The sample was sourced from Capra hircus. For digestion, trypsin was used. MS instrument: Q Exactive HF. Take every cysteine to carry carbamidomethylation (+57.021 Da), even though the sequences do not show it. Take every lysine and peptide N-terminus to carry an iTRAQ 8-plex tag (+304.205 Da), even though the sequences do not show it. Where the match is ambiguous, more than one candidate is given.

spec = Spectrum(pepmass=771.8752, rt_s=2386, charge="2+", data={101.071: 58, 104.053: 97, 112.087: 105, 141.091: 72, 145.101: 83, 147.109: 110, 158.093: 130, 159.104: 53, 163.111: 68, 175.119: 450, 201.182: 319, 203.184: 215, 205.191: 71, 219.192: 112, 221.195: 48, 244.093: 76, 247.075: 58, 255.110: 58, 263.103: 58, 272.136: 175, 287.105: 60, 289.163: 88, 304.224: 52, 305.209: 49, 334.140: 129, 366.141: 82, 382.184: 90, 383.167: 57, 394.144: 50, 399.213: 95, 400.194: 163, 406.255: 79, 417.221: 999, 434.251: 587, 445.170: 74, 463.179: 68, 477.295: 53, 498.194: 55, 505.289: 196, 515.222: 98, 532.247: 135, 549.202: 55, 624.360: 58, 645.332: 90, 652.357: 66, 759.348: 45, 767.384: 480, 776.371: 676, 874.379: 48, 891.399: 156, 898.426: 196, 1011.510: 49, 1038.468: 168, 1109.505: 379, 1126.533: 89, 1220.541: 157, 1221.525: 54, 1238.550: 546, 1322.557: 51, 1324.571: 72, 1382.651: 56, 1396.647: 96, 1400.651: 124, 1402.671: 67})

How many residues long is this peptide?
The peptide is 10 residues long.

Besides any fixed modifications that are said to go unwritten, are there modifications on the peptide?
Yes, the peptide is modified: deamidation on N4.

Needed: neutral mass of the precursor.
In daltons, 1541.736, from (m/z − 1.00728) × 2.

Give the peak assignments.
101.071 -> imm Q; 104.053 -> imm M; 112.087 -> imm R-17; 158.093 -> y1-17; 175.119 -> y1; 244.093 -> internal DQ; 247.075 -> internal N(+0.98)M; 263.103 -> internal FN(+0.98); 272.136 -> y2-17; 289.163 -> y2; 334.140 -> internal AFN(+0.98); 394.144 -> internal FN(+0.98)M; 399.213 -> y3-18; 400.194 -> y3-17; 406.255 -> a1; 417.221 -> y3; 434.251 -> b1; 477.295 -> a2; 505.289 -> b2; 515.222 -> y4-17; 532.247 -> y4; 624.360 -> a3; 645.332 -> y5; 652.357 -> b3; 759.348 -> y6-17; 767.384 -> b4; 776.371 -> y6; 874.379 -> y7-17; 891.399 -> y7; 898.426 -> b5; 1011.510 -> b6; 1038.468 -> y8; 1109.505 -> y9; 1126.533 -> b7

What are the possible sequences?
EAFN(+0.98)MIDQNR
Reliability: 0.99
Competing matches: n/a

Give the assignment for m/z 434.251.
m/z 434.251 is identified as b1, representing the first residue (E), charge 1+.

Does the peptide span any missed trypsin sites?
None present.

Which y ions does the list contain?
y1, y2, y3, y4, y5, y6, y7, y8 and y9.